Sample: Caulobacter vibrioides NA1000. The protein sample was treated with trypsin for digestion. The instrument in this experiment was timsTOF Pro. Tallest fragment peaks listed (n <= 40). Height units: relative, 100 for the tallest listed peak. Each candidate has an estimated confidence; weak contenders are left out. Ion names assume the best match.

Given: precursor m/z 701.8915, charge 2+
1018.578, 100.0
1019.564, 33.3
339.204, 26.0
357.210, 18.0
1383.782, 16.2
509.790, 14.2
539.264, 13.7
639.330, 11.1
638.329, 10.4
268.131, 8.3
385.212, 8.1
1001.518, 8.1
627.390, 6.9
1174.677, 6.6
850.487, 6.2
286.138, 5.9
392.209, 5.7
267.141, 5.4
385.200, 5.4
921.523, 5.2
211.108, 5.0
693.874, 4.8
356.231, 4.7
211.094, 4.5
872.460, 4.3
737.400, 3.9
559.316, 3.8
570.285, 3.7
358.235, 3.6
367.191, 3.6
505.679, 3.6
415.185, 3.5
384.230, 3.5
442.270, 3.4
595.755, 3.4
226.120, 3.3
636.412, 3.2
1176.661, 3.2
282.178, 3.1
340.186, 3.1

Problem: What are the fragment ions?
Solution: 539.264 y(4), 638.329 y(5) +V, 737.400 y(6) +V, 850.487 y(7) +L, 921.523 y(8) +A, 1018.578 y(9) +P, 509.790 y(9)++, 559.316 y(10)++ +V, 1174.677 y(11) +G, 286.138 b(3) +Q(deam)VG, 385.212 b(4) +V, 211.108 b(2)-H2O, 268.131 b(3)-H2O, 367.191 b(4)-H2O, 357.210 a(4), 627.390 internal-PALVVF

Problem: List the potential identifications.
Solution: Q(deam)VGVPALVVFMNK, probability 0.99

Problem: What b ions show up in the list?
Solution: b3 and b4.